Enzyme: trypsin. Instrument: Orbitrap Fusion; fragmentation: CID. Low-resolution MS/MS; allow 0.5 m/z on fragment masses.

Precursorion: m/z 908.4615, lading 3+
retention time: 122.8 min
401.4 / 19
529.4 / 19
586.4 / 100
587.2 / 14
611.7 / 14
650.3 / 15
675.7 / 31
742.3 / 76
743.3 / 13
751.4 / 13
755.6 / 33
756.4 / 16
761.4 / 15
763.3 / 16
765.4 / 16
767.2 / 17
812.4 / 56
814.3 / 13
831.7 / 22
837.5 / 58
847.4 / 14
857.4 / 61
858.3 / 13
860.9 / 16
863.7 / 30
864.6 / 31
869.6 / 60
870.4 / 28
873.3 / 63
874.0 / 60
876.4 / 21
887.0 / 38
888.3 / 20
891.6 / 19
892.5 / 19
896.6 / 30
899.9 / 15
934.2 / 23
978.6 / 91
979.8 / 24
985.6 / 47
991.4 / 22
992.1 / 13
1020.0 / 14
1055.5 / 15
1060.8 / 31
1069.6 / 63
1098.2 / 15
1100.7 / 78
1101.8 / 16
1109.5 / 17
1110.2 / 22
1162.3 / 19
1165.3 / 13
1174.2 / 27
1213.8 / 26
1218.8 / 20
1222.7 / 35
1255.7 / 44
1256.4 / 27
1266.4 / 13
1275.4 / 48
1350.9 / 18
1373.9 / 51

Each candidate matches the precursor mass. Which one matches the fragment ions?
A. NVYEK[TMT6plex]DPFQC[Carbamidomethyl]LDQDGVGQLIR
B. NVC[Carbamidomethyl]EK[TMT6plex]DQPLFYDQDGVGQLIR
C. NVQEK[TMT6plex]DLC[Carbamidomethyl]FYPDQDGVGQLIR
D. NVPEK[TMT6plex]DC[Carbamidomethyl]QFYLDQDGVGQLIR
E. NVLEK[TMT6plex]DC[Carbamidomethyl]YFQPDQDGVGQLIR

A, peptide NVYEK[TMT6plex]DPFQC[Carbamidomethyl]LDQDGVGQLIR. Matching the b and y ions to the spectrum gives 31 for A, 19 for B, 18 for C, 20 for D and 18 for E.

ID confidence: very high, 99%
Fragment matches: 401.4 y3 | 529.4 y4 | 586.4 y5 | 587.2 y5 iso1 | 742.3 y7 | 743.3 y7 iso1 | 751.4 y13++ | 812.4 b11++ | 837.5 y19+++ | 857.4 y8 | 858.3 y8 iso1 | 863.7 b5 | 873.3 y15++ | 934.2 b13++ | 978.6 b6 | 985.6 y9 | 991.4 b14++ | 1020.0 b15++ | 1069.6 b16++ | 1098.2 b17++ | 1100.7 y10 | 1101.8 y10 iso1 | 1109.5 y17++ | 1162.3 b18++ | 1174.2 y18++ | 1213.8 y11 | 1218.8 b19++ | 1222.7 b8 | 1255.7 y19++ | 1266.4 b20-H2O++ | 1275.4 b20++ | 1350.9 b9 | 1373.9 y12